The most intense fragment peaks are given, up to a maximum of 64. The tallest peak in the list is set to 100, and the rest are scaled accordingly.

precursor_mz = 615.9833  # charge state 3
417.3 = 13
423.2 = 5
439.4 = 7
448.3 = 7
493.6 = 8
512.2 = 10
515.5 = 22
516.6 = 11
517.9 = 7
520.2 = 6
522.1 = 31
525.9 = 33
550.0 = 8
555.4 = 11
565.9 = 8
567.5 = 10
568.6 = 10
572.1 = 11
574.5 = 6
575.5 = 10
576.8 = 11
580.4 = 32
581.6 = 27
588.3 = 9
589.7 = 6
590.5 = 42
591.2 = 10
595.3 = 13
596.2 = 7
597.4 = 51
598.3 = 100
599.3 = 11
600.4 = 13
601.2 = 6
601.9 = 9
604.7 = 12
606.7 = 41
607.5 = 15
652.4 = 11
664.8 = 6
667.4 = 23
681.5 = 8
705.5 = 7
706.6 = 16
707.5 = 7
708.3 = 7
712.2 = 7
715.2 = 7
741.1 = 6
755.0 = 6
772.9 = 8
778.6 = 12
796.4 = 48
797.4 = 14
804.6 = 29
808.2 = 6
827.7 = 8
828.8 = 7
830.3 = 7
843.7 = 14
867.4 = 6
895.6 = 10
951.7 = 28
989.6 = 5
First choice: TSVKTTSVFVESYNQR
Confidence: 0.99
Competing matches: -
Modified residues: none
Chemical formula: C80H128N22O28
Precursor mass error: +0.7 ppm
Bonds covered: 7 of 15
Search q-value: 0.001
Precursor neutral mass: 1844.928 Da
Ions assigned:
| m/z | ion |
|---|---|
| 417.3 | y3 |
| 448.3 | y7++ |
| 522.1 | y8++ |
| 525.9 | b10++ |
| 580.4 | y4 |
| 590.5 | b11++ |
| 667.4 | y5 |
| 705.5 | b7 |
| 706.6 | b13-H2O++ |
| 796.4 | y6 |
| 797.4 | y6 isotope |
| 804.6 | b8 |
| 827.7 | b15-H2O++ |
| 895.6 | y7 |
| 951.7 | b9 |

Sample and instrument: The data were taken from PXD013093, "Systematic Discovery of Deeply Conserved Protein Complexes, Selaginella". The sample was obtained from Selaginella moellendorffii. The sample was digested using trypsin. Recorded on Orbitrap Fusion Lumos. The fragment scans are low resolution (about ±0.5 m/z).